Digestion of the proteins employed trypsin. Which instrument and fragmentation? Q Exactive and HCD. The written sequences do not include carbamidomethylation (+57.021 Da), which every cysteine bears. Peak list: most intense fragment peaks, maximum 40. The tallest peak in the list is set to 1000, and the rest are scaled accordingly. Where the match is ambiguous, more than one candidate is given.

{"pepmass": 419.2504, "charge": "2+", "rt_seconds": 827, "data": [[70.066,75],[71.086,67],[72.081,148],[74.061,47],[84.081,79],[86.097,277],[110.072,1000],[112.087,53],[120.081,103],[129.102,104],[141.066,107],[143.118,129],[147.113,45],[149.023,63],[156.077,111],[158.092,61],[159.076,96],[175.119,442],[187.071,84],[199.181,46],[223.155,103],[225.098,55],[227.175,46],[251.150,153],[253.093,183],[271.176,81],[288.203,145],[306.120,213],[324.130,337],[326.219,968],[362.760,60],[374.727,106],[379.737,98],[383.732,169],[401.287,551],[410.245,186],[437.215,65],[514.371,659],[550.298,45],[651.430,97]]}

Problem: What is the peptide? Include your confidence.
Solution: ADHLLIR (almost certain, 99%)

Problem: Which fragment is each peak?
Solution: 175.119 y1, 288.203 y2, 401.287 y3, 514.371 y4, 651.430 y5, 326.219 y5^2+, 383.732 y6^2+, 187.071 b2, 324.130 b3, 437.215 b4, 550.298 b5, 158.092 y1-NH3, 271.176 y2-NH3, 374.727 y6-H2O^2+, 306.120 b3-H2O, 159.076 a2, 410.245 prec-H2O^2+, 199.181 internal LL-CO, 223.155 internal HL-CO, 225.098 internal DH-CO, 227.175 internal LL, 251.150 internal HL, 253.093 internal DH, 86.097 immonium L/I, 110.072 immonium H, 112.087 immonium R-NH3

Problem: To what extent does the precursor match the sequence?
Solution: The m/z calculates to 419.2507, so the error is -0.7 ppm.